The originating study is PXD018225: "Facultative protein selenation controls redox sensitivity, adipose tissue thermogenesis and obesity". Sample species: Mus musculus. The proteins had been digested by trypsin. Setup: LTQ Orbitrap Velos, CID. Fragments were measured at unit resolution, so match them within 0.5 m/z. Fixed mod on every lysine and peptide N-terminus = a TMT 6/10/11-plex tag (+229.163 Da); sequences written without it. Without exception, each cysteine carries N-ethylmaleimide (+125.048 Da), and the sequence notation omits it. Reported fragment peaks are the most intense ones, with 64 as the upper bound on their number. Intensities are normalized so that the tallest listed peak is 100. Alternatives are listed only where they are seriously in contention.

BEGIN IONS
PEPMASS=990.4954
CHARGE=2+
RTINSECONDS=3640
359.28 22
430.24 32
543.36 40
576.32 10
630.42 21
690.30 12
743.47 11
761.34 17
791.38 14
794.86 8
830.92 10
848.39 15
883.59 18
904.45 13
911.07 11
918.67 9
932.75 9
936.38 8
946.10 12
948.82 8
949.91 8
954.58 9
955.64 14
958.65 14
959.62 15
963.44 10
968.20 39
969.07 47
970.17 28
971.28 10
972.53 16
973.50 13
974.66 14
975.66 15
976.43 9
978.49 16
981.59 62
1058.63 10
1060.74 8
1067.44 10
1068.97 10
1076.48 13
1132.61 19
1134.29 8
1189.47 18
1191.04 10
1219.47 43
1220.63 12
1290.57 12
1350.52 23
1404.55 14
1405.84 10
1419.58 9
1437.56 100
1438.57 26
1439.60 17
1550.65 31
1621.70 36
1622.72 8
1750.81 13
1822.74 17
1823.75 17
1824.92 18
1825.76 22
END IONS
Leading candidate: EAISMSCITNGSGISR
Certainty: very strong
Mods: only the fixed ones
Error: +5.4 ppm
Intensity explained: 54%
Taxon: Mus musculus
Order not fixed by the main ion series: G11-R16
Ions assigned: 359.28 b1, 430.24 b2, 543.36 b3, 576.32 y6, 630.42 b4, 690.30 y7, 743.47 b5-H2O, 761.34 b5, 791.38 y8, 848.39 b6, 904.45 y9, 981.59 parent-H2O(2+), 1076.48 b7, 1132.61 y10, 1189.47 b8, 1219.47 y11, 1220.63 y11 isotope, 1290.57 b9, 1350.52 y12, 1404.55 b10, 1419.58 y13-H2O, 1437.56 y13, 1438.57 y13 isotope, 1550.65 y14, 1621.70 y15, 1622.72 y15 isotope